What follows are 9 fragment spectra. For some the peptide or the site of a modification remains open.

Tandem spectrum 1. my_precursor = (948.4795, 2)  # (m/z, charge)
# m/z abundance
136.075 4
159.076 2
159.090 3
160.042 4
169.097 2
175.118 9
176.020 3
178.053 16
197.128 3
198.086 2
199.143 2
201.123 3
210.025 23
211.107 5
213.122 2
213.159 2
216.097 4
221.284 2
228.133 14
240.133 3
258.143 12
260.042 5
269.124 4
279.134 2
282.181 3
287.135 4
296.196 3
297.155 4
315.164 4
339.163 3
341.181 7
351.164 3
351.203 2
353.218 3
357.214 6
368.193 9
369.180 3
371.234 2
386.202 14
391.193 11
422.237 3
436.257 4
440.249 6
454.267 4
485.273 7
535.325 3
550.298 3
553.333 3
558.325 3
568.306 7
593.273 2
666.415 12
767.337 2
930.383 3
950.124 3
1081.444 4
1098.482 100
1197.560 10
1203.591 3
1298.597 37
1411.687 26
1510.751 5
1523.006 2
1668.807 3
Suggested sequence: VQSAVITVPAYFNDSQ[Deamidated]R
ID confidence: good
Modifications: deamidation on Q16
Calculated mass: 1894.9425 Da
Peak identities:
imm. Y 136.075
internal-SA 159.076
internal-PA 169.097
y_1 175.118
internal-VP 197.128
internal-QS-H2O 198.086
internal-TV 201.123
b_2-NH3 211.107
internal-VI 213.159
internal-QS 216.097
b_2 228.133
internal-SAV-H2O 240.133
internal-SAV 258.143
y_2-NH3 287.135
b_3-H2O 297.155
b_3 315.164
b_4-H2O 368.193
b_4-NH3 369.180
b_4 386.202
y_3 391.193
b_5 485.273
internal-PAYFN 593.273
y_6 767.337
y_7 930.383
y_9-NH3 1081.444
y_9 1098.482
y_10 1197.560
y_11 1298.597
y_12 1411.687
y_13 1510.751
y_15 1668.807

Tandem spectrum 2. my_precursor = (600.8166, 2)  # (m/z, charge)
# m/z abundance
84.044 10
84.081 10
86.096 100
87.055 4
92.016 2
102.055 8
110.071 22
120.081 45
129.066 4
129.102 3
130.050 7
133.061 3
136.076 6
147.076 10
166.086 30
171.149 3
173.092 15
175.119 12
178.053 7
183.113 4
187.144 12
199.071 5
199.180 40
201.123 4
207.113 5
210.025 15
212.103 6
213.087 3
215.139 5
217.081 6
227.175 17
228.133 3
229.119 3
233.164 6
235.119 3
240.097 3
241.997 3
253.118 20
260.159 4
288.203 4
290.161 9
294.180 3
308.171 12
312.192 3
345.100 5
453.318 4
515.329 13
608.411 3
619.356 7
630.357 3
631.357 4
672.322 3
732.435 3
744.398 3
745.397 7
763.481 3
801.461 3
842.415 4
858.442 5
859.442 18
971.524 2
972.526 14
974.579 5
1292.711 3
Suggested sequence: GIHPTIISESF
ID confidence: firm
Modifications: none
Calculated mass: 1199.6186 Da
From protein: T-complex protein 1 subunit delta (Cct4, P80315)
Residues: 127-137
Peptide ends: one end was not made by the enzyme
Peak identities:
imm. E-H2O 84.044
imm. L/I 86.096
imm. E 102.055
imm. H 110.071
imm. F 120.081
y_1 166.086
internal-IS-H2O 183.113
internal-TI-CO 187.144
internal-SE-H2O 199.071
internal-II-CO 199.180
internal-IS 201.123
internal-TI 215.139
internal-SE 217.081
internal-II 227.175
internal-HP 235.119
y_2 253.118
b_3-H2O 290.161
internal-PTI-H2O 294.180
b_3 308.171
internal-PTI 312.192
b_6 619.356
b_7 732.435
b_8-H2O 801.461

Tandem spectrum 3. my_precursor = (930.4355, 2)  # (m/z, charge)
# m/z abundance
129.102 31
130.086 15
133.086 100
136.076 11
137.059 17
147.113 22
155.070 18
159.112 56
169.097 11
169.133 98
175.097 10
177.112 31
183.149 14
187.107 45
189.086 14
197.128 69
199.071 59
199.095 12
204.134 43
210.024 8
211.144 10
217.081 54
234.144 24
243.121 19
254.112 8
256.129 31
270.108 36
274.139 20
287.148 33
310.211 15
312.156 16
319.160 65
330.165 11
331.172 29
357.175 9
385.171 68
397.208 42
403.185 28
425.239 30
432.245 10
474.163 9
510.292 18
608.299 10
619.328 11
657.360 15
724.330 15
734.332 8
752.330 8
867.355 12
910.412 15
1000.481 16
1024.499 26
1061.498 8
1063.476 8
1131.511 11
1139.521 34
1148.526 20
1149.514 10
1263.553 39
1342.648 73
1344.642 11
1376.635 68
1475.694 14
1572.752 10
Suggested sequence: DTAPVLDSD[Dehydrated]GSYFIYSK
ID confidence: fair
Alternatives: DTAPVLDSDGS[Dehydrated]YFIYSK (speculative)
Localization is not certain.
Peak identities, assuming the first:
y_1-H2O 129.102
y_1-NH3 130.086
imm. Y 136.076
y_1 147.113
a_2 189.086
b_2-H2O 199.071
b_2 217.081
y_2 234.144
b_3-H2O 270.108
internal-PVL 310.211
a_4 357.175
b_4 385.171
y_3 397.208
internal-PVLD 425.239
y_4 510.292
y_5 657.360
y_9 1061.498
y_10 1148.526
y_11 1263.553
y_12 1376.635
y_13 1475.694
y_14 1572.752

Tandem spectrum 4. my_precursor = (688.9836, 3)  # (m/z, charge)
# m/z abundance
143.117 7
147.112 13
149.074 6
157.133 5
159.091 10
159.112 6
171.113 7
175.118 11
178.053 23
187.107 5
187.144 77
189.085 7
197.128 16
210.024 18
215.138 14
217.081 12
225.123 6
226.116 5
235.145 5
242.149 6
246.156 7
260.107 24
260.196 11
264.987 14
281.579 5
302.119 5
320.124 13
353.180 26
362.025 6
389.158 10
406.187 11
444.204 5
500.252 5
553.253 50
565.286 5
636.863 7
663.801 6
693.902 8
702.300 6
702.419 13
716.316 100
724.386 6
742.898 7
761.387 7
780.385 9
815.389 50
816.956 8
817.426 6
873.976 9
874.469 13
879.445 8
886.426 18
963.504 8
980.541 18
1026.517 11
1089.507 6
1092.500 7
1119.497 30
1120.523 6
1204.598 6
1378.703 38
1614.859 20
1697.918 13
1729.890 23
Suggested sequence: MQLSSLTSEDSAVYFC[Carbamidomethyl]AR
ID confidence: firm
Modifications: carbamidomethylation on C16
Calculated mass: 2063.9292 Da
Peptide ends: one end was not made by the enzyme
Peak identities:
y_1 175.118
y_2 246.156
b_2 260.107
y_3-NH3 389.158
y_3 406.187
y_4 553.253
y_5 716.316
b_7 761.387
y_6 815.389
y_7 886.426
b_10 1092.500

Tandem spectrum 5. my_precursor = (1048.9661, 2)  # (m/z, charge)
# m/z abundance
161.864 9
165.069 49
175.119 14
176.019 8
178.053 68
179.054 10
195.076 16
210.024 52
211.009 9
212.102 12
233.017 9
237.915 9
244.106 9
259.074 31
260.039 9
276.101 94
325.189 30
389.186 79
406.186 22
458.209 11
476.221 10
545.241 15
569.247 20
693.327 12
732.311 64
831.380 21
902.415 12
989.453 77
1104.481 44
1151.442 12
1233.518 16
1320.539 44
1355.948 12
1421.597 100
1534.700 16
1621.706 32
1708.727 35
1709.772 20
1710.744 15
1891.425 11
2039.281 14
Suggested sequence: M[Oxidation]QLSSLTSEDSAVYYC[Carbamidomethyl]AR
ID confidence: firm
Modifications: oxidation on M1 and carbamidomethylation on C16
Calculated mass: 2095.9191 Da
Peptide ends: one end was not made by the enzyme
Peak identities:
y_1 175.119
b_2-CH4SO 212.102
b_2-NH3 259.074
b_2 276.101
b_3-CH4SO 325.189
b_3 389.186
y_3 406.186
b_4-H2O 458.209
b_4 476.221
b_5-H2O 545.241
y_4 569.247
y_5 732.311
y_6 831.380
y_7 902.415
y_8 989.453
y_9 1104.481
y_10 1233.518
y_11 1320.539
y_12 1421.597
y_13 1534.700
y_14 1621.706
y_15 1708.727

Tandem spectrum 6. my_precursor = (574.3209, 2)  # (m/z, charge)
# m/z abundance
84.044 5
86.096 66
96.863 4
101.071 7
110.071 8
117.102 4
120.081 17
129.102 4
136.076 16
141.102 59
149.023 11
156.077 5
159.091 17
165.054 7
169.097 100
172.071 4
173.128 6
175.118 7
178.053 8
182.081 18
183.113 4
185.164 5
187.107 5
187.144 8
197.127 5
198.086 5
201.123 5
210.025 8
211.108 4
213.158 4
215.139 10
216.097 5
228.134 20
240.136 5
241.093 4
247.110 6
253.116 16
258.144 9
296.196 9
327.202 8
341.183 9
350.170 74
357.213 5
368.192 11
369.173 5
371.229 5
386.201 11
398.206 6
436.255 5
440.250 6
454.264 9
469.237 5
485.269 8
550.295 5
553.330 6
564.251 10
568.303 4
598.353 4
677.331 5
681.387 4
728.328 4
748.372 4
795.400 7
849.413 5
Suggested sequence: VQSAVITVPAY
ID confidence: firm
Modifications: none
Calculated mass: 1146.6285 Da
Peptide ends: one end was not made by the enzyme
Peak identities:
imm. Q-NH3 84.044
imm. L/I 86.096
imm. Q 101.071
imm. Y 136.076
y_1 182.081
b_2-NH3 211.108
b_2 228.134
y_2 253.116
internal-SAV 258.144
y_3 350.170
b_4-H2O 368.192
b_4-NH3 369.173
internal-SAVI 371.229
b_4 386.201
b_5 485.269
b_6 598.353
b_7-H2O 681.387

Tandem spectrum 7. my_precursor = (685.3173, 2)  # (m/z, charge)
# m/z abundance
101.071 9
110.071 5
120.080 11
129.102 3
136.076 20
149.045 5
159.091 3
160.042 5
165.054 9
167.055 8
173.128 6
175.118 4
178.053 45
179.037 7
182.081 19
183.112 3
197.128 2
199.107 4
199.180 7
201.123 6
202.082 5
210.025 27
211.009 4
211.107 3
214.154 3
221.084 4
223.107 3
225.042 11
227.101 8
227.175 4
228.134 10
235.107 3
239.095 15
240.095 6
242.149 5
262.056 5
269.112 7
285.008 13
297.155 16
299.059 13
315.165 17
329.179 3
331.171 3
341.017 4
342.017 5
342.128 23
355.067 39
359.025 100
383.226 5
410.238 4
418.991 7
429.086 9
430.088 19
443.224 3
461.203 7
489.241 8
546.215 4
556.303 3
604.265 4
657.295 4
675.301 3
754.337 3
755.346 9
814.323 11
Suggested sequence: INSLQPEDFGSY
ID confidence: fair
Peak identities:
imm. Q 101.071
imm. F 120.080
imm. Y 136.076
y_1 182.081
b_2-NH3 211.107
b_2 228.134
y_2 269.112
b_3-H2O 297.155
b_3 315.165
b_4-H2O 410.238
b_5 556.303
y_7 814.323

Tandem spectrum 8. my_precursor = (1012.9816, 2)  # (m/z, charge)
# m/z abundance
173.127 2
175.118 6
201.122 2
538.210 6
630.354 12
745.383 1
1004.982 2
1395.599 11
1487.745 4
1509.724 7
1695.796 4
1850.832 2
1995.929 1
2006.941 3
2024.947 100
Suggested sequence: SLEADLMQLQEDLAAAER + a sodium ion in place of a proton (+21.982 Da) (site open)
ID confidence: tentative
Peak identities:
a_2 173.127
y_1 175.118
b_2 201.122
y_6 630.354
y_7 745.383
b_12 1395.599
y_13 1509.724
y_15 1695.796
b_17 1850.832
p 2024.947

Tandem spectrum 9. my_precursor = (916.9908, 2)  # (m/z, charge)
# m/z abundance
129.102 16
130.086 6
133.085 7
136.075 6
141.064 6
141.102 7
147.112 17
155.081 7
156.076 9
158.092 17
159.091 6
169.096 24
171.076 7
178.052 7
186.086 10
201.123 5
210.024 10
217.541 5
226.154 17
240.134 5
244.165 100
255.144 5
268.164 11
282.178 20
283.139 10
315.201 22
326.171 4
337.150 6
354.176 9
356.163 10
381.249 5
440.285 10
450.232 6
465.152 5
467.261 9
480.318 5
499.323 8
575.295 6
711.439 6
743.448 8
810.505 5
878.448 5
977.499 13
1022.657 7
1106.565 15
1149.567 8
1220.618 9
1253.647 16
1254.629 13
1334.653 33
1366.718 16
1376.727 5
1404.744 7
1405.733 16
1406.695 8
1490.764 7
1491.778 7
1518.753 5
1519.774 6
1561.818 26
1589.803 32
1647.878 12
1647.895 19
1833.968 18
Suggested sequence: NAPAIIFIDELDAIAPK and a sodium ion in place of a proton (+21.982 Da), position not fixed by the fragments
ID confidence: good
From protein: Transitional endoplasmic reticulum ATPase (Vcp, Q01853)
Residues: 296-312
Peak identities:
y_1-H2O 129.102
y_1-NH3 130.086
internal-AP-CO 141.102
y_1 147.112
a_2 158.092
internal-AP 169.096
b_2 186.086
y_2-H2O 226.154
internal-APA 240.134
y_2 244.165
a_3 255.144
internal-PAI 282.178
b_3 283.139
y_3 315.201
b_4-NH3 337.150
b_4 354.176
b_5-NH3 450.232
b_5 467.261
y_5 499.323
y_8 878.448
y_10 1106.565
y_11 1253.647
b_12 1334.653
y_12 1366.718
a_15 1561.818
b_15 1589.803
y_15 1647.895

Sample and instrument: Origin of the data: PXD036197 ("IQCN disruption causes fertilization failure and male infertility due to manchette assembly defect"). Organism: Mus musculus. Cleaved with trypsin. Which instrument? Q Exactive HF. Fragments with a clear isotope pattern were recalculated as singly charged ions.